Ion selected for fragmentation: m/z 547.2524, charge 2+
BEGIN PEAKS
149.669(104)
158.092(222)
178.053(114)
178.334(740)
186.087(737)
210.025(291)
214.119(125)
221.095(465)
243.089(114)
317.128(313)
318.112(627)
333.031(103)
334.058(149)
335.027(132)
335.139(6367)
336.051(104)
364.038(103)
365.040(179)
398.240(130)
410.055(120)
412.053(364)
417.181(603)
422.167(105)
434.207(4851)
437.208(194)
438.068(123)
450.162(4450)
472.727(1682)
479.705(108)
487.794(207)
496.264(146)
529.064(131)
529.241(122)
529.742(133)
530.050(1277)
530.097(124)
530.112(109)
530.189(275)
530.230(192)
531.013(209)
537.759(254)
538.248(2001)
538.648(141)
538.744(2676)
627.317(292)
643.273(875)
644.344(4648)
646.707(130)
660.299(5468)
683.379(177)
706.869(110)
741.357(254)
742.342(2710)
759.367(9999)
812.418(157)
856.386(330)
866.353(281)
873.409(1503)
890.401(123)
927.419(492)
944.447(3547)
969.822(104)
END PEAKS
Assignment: YDGNPLVNAM, probability 0.99
Mods: none | Molecular formula: C47H72N12O16S | Calculated monoisotopic mass: 1092.4910 Da | Precursor mass error: -0.7 ppm | Backbone bonds with an ion: 5 of 9 | Protein match: Phosphoribosylformylglycinamidine synthase subunit PurL (purL, P65900) | Protein positions: 180-189 | Protein's organism: Staphylococcus aureus | Measured neutral mass: 1092.490 Da | Termini: one end was not made by the enzyme
Ion assignments: 158.092 int(NA-CO) | 186.087 int(NA) | 214.119 int(VN) | 221.095 y2 | 317.128 y3-H2O | 318.112 b3-H2O | 335.139 y3 | 398.240 int(LVNA) | 417.181 y4-NH3 | 422.167 a4 | 434.207 y4 | 450.162 b4 | 530.189 b5-NH3 | 538.248 prec-H2O^2 | 538.744 prec-NH3^2 | 627.317 y6-NH3 | 643.273 b6-NH3 | 644.344 y6 | 660.299 b6 | 741.357 b7-H2O | 742.342 b7-NH3 | 759.367 b7 | 856.386 b8-NH3 | 873.409 b8 | 927.419 b9-NH3 | 944.447 b9

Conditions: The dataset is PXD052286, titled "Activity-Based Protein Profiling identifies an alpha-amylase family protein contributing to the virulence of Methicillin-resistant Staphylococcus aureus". The sample derives from Staphylococcus aureus. Live cells labelled with biotinylated probes (2 µM) or DMSO, lysed in RIPA, streptavidin enrichment, on-bead trypsin digestion, C18 cleanup; nanoLC C18 60 min gradient, Orbitrap Exploris 480 DDA Top20; Proteome Discoverer 2.5. Experimental condition: strain: USA300 JE2; material: cells; medium: tryptic soy agar with 100 mM MgCl2; time: 24 h growth; extract: streptavidin enrichment of probe-labelled proteins. Proteolytic enzyme: trypsin. How were the ions fragmented? By CID.